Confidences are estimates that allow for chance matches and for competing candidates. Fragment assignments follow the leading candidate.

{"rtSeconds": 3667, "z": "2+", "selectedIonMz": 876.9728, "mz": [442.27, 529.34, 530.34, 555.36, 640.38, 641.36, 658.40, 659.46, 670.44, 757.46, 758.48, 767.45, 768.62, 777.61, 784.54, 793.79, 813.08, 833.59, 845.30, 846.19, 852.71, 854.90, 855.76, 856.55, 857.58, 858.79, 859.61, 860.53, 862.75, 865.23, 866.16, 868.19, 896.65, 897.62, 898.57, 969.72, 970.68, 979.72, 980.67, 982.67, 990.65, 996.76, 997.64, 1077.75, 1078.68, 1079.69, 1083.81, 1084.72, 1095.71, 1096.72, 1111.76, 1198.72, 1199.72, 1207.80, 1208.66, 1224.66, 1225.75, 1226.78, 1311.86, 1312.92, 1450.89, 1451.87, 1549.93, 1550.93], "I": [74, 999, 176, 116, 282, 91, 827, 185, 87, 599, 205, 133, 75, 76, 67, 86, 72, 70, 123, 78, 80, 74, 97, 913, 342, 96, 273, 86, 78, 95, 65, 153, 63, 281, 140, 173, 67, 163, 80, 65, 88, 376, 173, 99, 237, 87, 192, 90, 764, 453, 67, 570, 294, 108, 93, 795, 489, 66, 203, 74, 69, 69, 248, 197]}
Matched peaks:
- b4, 442.27
- y5, 529.34
- y5 isotope, 530.34
- b5, 555.36
- y6-18, 640.38
- y6-18 isotope, 641.36
- y6, 658.40
- y6 isotope, 659.46
- b6, 670.44
- y7, 757.46
- y7 isotope, 758.48
- b7-17, 767.45
- b7-17 isotope, 768.62
- y14^2, 777.61
- b7, 784.54
- y8, 856.55
- y8 isotope, 857.58
- prec-18^2, 868.19
- b8, 897.62
- b8 isotope, 898.57
- y9, 969.72
- y9 isotope, 970.68
- b9-17, 979.72
- b9-17 isotope, 980.67
- b9, 996.76
- b9 isotope, 997.64
- b10-18, 1077.75
- b10-17, 1078.68
- b10-17 isotope, 1079.69
- y10, 1083.81
- y10 isotope, 1084.72
- b10, 1095.71
- b10 isotope, 1096.72
- y11, 1198.72
- y11 isotope, 1199.72
- b11-17, 1207.80
- b11-17 isotope, 1208.66
- b11, 1224.66
- b11 isotope, 1225.75
- y12, 1311.86
- y12 isotope, 1312.92
- b13, 1450.89
- b13 isotope, 1451.87
- b14, 1549.93
- b14 isotope, 1550.93
Sequence: AQELIN[Deamidated]NIVVEPEVGK, probability 85%; or AQELINN[Deamidated]IVVEPEVGK, probability 10%
These differ only in where the modification sits.
Precursor mass error: +0.3 ppm
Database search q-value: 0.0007
Protein: Polyribonucleotide nucleotidyltransferase (pnp, Q18BI4)
Taxon: Clostridioides difficile

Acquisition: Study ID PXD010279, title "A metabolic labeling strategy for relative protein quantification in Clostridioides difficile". The analysed material came from Clostridioides difficile 630. Recorded for this sample: strain: 630Δerm; material: cells; extract: cytosolic protein fraction; medium: brain heart infusion (BHI) complex medium; time: late exponential phase; internal standard: 15N-labelled cells grown on 15N-CDCM. The digest was prepared with trypsin. Acquisition details: instrument LTQ Orbitrap Velos, fragmentation CID. Fragment m/z values are accurate only to about 0.5.